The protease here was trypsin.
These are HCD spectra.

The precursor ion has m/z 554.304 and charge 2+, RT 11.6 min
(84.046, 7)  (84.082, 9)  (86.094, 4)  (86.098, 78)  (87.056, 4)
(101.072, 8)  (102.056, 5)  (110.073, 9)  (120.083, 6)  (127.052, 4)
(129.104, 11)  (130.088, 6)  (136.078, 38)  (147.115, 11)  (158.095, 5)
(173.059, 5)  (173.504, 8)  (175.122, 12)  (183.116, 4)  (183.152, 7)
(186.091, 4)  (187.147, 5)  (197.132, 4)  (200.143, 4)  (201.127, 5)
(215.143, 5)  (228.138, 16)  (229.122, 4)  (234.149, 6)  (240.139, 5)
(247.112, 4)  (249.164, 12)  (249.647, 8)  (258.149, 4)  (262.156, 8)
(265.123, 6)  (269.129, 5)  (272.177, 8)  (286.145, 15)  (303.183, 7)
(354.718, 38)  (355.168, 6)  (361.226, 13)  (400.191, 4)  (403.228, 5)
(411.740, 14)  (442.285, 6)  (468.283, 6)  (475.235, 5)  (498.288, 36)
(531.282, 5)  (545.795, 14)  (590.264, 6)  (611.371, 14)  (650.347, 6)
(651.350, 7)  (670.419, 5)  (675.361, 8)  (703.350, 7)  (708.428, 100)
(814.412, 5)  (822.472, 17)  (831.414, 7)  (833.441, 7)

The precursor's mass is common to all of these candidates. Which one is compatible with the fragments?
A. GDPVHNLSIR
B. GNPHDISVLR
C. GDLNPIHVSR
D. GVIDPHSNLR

GDLNPIHVSR, listed as C. Match counts for b and y ions: 3 for A, 2 for B, 12 for C and 1 for D.

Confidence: 0.99
Ions assigned: Imm-L/I at 86.098 | Imm-N at 87.056 | Imm-H at 110.073 | y1-NH3 at 158.095 | b2 at 173.059 | y1 at 175.122 | internal LN-CO at 200.143 | internal DL-CO at 201.127 | internal LN at 228.138 | internal DL at 229.122 | a3 at 258.149 | y2 at 262.156 | b3 at 286.145 | y6 2+ at 354.718 | y3 at 361.226 | b4 at 400.191 | y7-NH3 2+ at 403.228 | y7 2+ at 411.740 | y8 2+ at 468.283 | y4 at 498.288 | p-NH3 2+ at 545.795 | y5 at 611.371 | y6 at 708.428 | y7 at 822.472